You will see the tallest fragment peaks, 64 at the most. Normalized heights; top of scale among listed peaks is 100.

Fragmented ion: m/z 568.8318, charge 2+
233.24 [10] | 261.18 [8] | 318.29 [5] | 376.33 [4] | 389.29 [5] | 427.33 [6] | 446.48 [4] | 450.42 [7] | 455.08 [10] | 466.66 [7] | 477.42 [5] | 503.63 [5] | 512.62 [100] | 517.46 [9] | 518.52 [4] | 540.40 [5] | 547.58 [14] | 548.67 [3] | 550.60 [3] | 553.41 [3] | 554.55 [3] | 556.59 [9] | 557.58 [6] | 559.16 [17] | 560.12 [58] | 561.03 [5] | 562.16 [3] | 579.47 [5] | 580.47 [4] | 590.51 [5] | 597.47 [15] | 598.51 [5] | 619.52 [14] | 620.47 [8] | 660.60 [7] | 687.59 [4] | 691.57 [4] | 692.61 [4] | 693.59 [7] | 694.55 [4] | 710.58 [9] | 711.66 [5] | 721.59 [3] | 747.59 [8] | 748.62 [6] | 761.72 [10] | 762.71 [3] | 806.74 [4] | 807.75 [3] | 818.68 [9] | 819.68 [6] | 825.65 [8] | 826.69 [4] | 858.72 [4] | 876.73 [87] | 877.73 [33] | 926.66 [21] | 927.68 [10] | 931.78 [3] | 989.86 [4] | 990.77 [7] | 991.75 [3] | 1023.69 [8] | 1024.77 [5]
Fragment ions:
446.48 → y(4)
547.58 → y(5) +T
660.60 → y(6) +L
761.72 → y(7) +T
876.73 → y(8) +D
989.86 → y(9) +I
376.33 → b(3) +FID
477.42 → b(4) +T
590.51 → b(5) +L
691.57 → b(6) +T
990.77 → b(9) +SLV
858.72 → y(8)-18
233.24 → a(2)
560.12 → precursor-18(2+)
548.67 → y(5) isotope
762.71 → y(7) isotope
877.73 → y(8) isotope
991.75 → b(9) isotope
Rank 1: FIDTLTSLVK [99%]
Modified residues: none
Elemental formula: C53H89N11O16
Calculated monoisotopic mass: 1135.6489 Da
Precursor error: +0.2 ppm
Intensity explained: 40%
Stretches of unproven order: S7-V9

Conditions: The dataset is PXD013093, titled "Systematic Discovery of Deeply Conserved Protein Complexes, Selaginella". Species of origin: Selaginella moellendorffii. Experimental condition: run type: fraction series; material: green tissue; extract: native protein extract, size exclusion chromatography; fraction: SEC fraction 23. The protease here was trypsin. Spectrometer: Orbitrap Fusion Lumos. Low-resolution MS/MS; allow 0.5 m/z on fragment masses.